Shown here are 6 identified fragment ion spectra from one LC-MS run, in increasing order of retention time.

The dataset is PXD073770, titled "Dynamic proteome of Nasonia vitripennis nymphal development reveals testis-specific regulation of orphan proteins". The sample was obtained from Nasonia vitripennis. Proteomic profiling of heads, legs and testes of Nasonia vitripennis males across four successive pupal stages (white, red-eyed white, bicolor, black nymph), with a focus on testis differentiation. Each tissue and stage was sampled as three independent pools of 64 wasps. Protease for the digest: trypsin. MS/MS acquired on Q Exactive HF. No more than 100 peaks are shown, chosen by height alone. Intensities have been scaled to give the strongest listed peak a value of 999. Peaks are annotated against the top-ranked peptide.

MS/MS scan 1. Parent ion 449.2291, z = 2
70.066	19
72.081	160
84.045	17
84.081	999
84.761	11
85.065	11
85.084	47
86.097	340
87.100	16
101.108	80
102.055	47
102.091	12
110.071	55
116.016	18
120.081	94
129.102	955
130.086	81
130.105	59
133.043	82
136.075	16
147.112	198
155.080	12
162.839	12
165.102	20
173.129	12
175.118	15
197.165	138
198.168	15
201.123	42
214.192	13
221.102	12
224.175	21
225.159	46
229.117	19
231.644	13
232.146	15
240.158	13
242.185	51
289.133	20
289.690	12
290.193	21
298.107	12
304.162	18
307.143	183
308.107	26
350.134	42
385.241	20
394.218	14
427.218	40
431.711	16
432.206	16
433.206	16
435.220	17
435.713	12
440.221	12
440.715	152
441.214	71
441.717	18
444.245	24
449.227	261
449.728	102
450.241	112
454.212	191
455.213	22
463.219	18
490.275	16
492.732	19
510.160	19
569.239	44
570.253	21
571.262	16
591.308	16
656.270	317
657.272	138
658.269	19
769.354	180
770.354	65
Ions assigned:
147.112 → y1
307.143 → y2
454.212 → y3
569.239 → y4
656.270 → y5
769.354 → y6
242.185 → b2
444.245 → b4
591.308 → b5
129.102 → y1-H2O
130.086 → y1-NH3
289.133 → y2-H2O
224.175 → b2-H2O
225.159 → b2-NH3
427.218 → b4-NH3
101.108 → a1
214.192 → a2
440.221 → prec-H2O²⁺
440.715 → prec-NH3²⁺
449.227 → prec²⁺
173.129 → LS-CO internal
201.123 → LS internal
308.107 → FC(+57.02) internal
350.134 → SDF internal
463.219 → LSDF internal
84.081 → K-NH3 immonium
86.097 → L/I immonium
120.081 → F immonium
133.043 → C(cam) immonium
85.084 → K-NH3 immonium iso1
87.100 → L/I immonium iso1
130.105 → y1-H2O iso1
441.214 → prec-NH3²⁺ iso1
441.717 → prec-NH3²⁺ iso2
449.728 → prec²⁺ iso1
455.213 → y3 iso1
657.272 → y5 iso1
770.354 → y6 iso1
Leading candidate: KLSDFC(+57.02)K [0.99]
Modifications: carbamidomethylation on C6
Formula: C39H64N10O12S
Protein match: NADP-dependent oxidoreductase domain-containing protein (A0A7M6UVA9)
Precursor neutral mass: 896.444 Da

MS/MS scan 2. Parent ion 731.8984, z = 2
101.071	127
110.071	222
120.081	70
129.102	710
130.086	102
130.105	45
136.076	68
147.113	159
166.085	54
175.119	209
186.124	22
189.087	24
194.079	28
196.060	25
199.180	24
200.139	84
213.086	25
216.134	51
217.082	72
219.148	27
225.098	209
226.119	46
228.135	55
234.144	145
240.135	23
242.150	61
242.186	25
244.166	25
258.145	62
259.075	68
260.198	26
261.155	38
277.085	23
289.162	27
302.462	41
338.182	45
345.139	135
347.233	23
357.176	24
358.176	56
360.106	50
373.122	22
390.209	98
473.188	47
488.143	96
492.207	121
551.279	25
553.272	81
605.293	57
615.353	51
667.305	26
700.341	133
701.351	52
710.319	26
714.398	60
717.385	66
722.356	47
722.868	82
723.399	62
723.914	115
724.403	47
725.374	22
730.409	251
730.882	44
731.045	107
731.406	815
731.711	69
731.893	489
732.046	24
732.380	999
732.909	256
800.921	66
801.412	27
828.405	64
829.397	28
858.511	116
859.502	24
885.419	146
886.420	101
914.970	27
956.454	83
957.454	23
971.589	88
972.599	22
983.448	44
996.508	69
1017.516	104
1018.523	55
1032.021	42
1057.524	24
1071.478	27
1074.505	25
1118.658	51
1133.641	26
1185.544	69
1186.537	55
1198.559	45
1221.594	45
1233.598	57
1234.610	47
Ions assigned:
147.113 → y1
234.144 → y2
347.233 → y3
858.511 → y8
971.589 → y9
1118.658 → y10
217.082 → b2
345.139 → b3
492.207 → b4
605.293 → b5
129.102 → y1-H2O
130.086 → y1-NH3
216.134 → y2-H2O
615.353 → y6-H2O
189.087 → a2
101.071 → Q immonium
120.081 → F immonium
130.105 → y1-H2O iso1
972.599 → y9 iso1
Leading candidate: SEQFLKPANTISK [0.99]
Modifications: none
Formula: C65H107N17O21
Precursor neutral mass: 1461.782 Da

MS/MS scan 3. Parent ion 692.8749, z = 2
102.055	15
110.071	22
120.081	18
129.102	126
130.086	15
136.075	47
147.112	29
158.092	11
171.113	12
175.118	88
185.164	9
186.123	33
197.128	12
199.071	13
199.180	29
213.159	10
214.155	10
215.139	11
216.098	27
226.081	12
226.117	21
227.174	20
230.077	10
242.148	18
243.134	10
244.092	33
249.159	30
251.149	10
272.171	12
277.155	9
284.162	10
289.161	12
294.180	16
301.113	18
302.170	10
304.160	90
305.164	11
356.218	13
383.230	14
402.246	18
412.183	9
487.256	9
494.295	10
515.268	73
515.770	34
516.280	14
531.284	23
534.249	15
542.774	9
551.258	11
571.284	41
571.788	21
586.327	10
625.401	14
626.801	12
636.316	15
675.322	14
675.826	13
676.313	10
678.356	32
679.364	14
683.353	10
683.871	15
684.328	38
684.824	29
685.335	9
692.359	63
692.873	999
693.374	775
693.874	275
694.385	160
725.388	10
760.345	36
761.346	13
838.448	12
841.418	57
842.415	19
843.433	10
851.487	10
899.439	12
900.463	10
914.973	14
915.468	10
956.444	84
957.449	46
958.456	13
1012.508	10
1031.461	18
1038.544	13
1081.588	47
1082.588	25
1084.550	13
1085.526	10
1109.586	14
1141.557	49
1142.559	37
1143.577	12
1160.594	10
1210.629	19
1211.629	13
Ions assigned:
175.118 → y1
304.160 → y2
534.249 → y4
760.345 → y6
515.268 → y8²⁺
227.174 → b2
356.218 → b3
625.401 → b5
1081.588 → b9
1210.629 → b10
158.092 → y1-NH3
1012.508 → y8-NH3
199.180 → a2
683.871 → prec-H2O²⁺
692.873 → prec²⁺
102.055 → E immonium
305.164 → y2 iso1
515.770 → y8²⁺ iso1
693.374 → prec²⁺ iso1
693.874 → prec²⁺ iso2
761.346 → y6 iso1
1082.588 → b9 iso1
1211.629 → b10 iso1
Leading candidate: ILELRPETEER [0.99]
Modifications: none
Formula: C59H101N17O21
Precursor neutral mass: 1383.735 Da
Further peaks fit a co-eluting peptide: NEGKDYFEINR, charge 2, m/z 692.83; its peaks: b2 244.092, y2 289.161, b3 301.113, y3 402.246, y4 531.284, y5 678.356, y6 841.418, y7 956.444, y9 1141.557

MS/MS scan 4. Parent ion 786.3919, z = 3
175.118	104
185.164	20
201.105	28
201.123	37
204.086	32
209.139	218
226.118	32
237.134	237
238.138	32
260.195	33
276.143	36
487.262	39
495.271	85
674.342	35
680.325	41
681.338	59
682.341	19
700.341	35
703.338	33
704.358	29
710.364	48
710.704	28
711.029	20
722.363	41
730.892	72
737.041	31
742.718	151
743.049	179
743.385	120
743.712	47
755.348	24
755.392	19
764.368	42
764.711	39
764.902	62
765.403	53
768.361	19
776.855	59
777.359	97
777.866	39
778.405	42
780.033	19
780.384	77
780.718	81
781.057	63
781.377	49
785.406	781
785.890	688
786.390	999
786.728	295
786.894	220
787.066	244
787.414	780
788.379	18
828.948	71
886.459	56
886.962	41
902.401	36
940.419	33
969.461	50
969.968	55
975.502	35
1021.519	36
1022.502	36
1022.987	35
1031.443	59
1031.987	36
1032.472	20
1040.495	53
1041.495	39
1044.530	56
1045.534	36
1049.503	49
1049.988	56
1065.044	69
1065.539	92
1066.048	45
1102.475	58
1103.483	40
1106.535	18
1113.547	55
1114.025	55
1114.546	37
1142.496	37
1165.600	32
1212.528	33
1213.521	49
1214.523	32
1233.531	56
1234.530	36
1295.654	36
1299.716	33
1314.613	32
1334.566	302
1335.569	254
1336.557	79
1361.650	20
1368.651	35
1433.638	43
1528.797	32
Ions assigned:
260.195 → y2
495.271 → y9²⁺
1528.797 → y14
764.902 → y14²⁺
828.948 → y15²⁺
886.459 → y16²⁺
1021.519 → y19²⁺
1065.044 → y20²⁺
710.364 → y20³⁺
742.718 → y21³⁺
1368.651 → b13
1049.503 → b20²⁺
1040.495 → b20-H2O²⁺
201.105 → a2
780.384 → prec-H2O³⁺
710.704 → y20³⁺ iso1
743.049 → y21³⁺ iso1
743.385 → y21³⁺ iso2
765.403 → y14²⁺ iso1
780.718 → prec-H2O³⁺ iso1
781.057 → prec-H2O³⁺ iso2
886.962 → y16²⁺ iso1
1065.539 → y20²⁺ iso1
1066.048 → y20²⁺ iso2
Leading candidate: MPSGNVDKPVVEDNRDGTVSIK [0.90]
Modifications: none
Formula: C98H165N29O36S
Precursor neutral mass: 2356.154 Da

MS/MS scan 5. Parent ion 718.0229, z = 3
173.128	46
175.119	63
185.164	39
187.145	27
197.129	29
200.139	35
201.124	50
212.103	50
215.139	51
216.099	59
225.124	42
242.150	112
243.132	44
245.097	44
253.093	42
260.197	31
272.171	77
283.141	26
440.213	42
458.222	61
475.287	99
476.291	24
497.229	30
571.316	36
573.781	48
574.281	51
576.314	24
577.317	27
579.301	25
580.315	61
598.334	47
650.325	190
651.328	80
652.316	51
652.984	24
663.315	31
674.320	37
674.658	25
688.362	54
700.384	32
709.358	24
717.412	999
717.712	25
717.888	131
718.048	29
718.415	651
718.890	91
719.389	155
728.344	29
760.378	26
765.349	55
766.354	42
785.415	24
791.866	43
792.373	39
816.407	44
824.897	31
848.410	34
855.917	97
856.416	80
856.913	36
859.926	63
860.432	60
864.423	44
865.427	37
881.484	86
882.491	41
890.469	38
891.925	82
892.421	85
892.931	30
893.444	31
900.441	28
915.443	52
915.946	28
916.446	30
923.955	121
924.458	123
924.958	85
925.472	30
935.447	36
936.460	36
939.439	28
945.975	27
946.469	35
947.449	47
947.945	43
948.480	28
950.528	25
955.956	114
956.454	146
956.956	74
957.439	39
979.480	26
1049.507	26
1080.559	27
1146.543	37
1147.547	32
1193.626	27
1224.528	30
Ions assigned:
175.119 → y1
663.315 → y10²⁺
791.866 → y12²⁺
848.410 → y13²⁺
891.925 → y14²⁺
955.956 → y15²⁺
242.150 → b2
816.407 → b13²⁺
859.926 → y14-CH4SO²⁺
923.955 → y15-CH4SO²⁺
947.449 → y15-NH3²⁺
225.124 → b2-NH3
440.213 → b4-NH3
1193.626 → b10-H2O
792.373 → y12²⁺ iso1
860.432 → y14-CH4SO²⁺ iso1
892.421 → y14²⁺ iso1
892.931 → y14²⁺ iso2
924.458 → y15-CH4SO²⁺ iso1
924.958 → y15-CH4SO²⁺ iso2
947.945 → y15-NH3²⁺ iso1
956.454 → y15²⁺ iso1
956.956 → y15²⁺ iso2
Leading candidate: LQQSLQELRDQYEAQM(+15.99)R [0.99]
Modifications: oxidation on M16
Formula: C89H146N28O32S
Protein match: Lamin Dm0 (100122279, A0A7M7GAW3)
Precursor neutral mass: 2151.047 Da

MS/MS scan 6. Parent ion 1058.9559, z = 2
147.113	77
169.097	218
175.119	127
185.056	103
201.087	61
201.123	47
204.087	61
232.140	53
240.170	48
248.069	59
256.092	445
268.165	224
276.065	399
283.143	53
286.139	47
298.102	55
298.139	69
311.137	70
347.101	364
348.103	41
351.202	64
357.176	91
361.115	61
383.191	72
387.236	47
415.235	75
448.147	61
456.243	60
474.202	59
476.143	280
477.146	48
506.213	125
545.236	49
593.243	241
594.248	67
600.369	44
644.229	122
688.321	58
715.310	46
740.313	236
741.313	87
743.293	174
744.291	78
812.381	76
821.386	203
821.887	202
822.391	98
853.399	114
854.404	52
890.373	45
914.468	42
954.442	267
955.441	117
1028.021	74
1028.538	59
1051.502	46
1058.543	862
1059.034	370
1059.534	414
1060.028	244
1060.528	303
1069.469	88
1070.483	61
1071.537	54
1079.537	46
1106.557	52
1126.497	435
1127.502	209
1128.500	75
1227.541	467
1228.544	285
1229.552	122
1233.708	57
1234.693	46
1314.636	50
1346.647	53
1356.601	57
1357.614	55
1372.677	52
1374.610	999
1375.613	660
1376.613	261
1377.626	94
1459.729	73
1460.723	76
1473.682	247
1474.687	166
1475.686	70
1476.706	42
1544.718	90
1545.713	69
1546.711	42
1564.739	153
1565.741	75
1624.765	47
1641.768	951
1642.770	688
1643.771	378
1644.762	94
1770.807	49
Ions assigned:
175.119 → y1
232.140 → y2
506.213 → y5
593.243 → y6
740.313 → y7
853.399 → y8
954.442 → y9
1069.469 → y10
1126.497 → y11
1227.541 → y12
1374.610 → y13
1473.682 → y14
1544.718 → y15
1641.768 → y16
821.386 → y16²⁺
1770.807 → y17
276.065 → b2
347.101 → b3
476.143 → b4
644.229 → b6
743.293 → b7
890.373 → b8
1356.601 → y13-H2O
812.381 → y16-H2O²⁺
248.069 → a2
448.147 → a4
715.310 → a7
169.097 → PA internal
201.087 → AE internal
268.165 → PAV internal
298.139 → AEP internal
361.115 → C(+57.02)AE internal
415.235 → PAVF internal
348.103 → b3 iso1
477.146 → b4 iso1
594.248 → y6 iso1
741.313 → y7 iso1
744.291 → b7 iso1
821.887 → y16²⁺ iso1
822.391 → y16²⁺ iso2
854.404 → y8 iso1
955.441 → y9 iso1
1127.502 → y11 iso1
1128.500 → y11 iso2
1228.544 → y12 iso1
1229.552 → y12 iso2
1357.614 → y13-H2O iso1
1375.613 → y13 iso1
1376.613 → y13 iso2
1377.626 → y13 iso3
1474.687 → y14 iso1
1475.686 → y14 iso2
1545.713 → y15 iso1
1546.711 → y15 iso2
1642.770 → y16 iso1
1643.771 → y16 iso2
1644.762 → y16 iso3
Leading candidate: DC(+57.02)AEPAVFTGDTLFSGGC(+57.02)GR [0.99]
Modifications: carbamidomethylation on C2 and carbamidomethylation on C18
Formula: C88H133N25O32S2
Protein match: hydroxyacylglutathione hydrolase (100118152, A0A7M7G347)
Precursor neutral mass: 2115.897 Da